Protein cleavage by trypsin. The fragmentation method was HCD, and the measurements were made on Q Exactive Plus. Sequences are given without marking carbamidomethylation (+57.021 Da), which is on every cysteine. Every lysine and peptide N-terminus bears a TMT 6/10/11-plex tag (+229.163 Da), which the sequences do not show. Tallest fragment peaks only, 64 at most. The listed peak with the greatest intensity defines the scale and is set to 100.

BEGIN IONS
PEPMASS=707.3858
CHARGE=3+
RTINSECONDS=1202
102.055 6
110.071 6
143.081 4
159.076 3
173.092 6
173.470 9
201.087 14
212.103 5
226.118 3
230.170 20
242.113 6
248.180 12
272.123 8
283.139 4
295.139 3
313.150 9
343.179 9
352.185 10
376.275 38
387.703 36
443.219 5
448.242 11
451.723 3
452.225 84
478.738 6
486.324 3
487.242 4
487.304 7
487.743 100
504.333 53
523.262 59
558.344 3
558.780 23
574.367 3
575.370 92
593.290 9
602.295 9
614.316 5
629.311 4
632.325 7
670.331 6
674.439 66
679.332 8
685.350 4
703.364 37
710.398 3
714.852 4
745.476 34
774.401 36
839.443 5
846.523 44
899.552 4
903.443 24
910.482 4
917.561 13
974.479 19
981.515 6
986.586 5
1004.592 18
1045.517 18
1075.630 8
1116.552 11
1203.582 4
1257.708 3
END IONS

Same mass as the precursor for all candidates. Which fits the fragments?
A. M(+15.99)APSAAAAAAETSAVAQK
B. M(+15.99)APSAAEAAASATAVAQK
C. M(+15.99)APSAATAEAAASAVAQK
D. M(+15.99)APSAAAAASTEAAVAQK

Candidate B.

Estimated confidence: 0.99
Assigned peaks: y1 (376.275), y2 (504.333), y3 (575.370), y4 (674.439), y5 (745.476), y6 (846.523), y7 (917.561), y8 (1004.592), y9 (1075.630), b2 (448.242), b4 (632.325), b5 (703.364), b6 (774.401), b7 (903.443), b8 (974.479), b9 (1045.517), b10 (1116.552), b11 (1203.582), y2-18 (486.324), y2-17 (487.304), y3-17 (558.344), y7-18 (899.552), y8-18 (986.586), b4-18 (614.316), b5-18 (685.350), b6-64 (710.398), b7-64 (839.443), b8-64 (910.482), b9-64 (981.515), internal AA (143.081), internal SA (159.076), internal AT (173.092), internal AE (201.087), internal AAE (272.123), immonium E (102.055), whole tag (230.170)